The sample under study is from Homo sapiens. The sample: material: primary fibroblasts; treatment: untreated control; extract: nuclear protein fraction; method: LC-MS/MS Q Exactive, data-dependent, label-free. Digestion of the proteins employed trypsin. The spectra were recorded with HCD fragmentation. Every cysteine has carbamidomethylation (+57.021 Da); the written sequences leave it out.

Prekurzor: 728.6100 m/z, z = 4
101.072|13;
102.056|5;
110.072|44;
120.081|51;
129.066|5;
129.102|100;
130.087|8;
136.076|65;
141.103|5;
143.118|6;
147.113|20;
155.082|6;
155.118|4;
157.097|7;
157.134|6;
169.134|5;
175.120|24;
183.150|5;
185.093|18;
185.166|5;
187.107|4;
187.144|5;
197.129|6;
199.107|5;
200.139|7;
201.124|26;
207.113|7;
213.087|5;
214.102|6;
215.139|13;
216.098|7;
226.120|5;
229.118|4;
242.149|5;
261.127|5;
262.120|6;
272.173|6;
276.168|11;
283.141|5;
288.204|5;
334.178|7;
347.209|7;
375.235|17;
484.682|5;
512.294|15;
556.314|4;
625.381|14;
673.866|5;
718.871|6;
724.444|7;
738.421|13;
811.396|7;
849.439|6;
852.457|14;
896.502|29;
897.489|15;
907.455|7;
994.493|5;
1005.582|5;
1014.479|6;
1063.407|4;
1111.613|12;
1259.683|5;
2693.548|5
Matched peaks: 175.12: y1 | 276.17: y2 | 375.24: y3 | 512.29: y4 | 625.38: y5 | 724.44: y6 | 242.15: y6(3+) | 896.50: y8 | 1111.61: y10 | 556.31: y10(2+) | 200.14: b2 | 347.21: b3 | 907.46: y16-H2O(2+) | 101.07: Q immonium | 102.06: E immonium | 110.07: H immonium | 120.08: F immonium
Candidates:
1) AKFNFQQTN[Deamidated]EDELSFSKGDVIHVTR [25%]
2) AKFN[Deamidated]FQQTNEDELSFSKGDVIHVTR [20%]
3) AKFNFQ[Deamidated]QTNEDELSFSKGDVIHVTR [20%]
4) AKFNFQQ[Deamidated]TNEDELSFSKGDVIHVTR [20%]
Too few site-determining ions to place the modification firmly.
From protein: Rho guanine nucleotide exchange factor 7 (ARHGEF7, Q14155)
Location: 191-215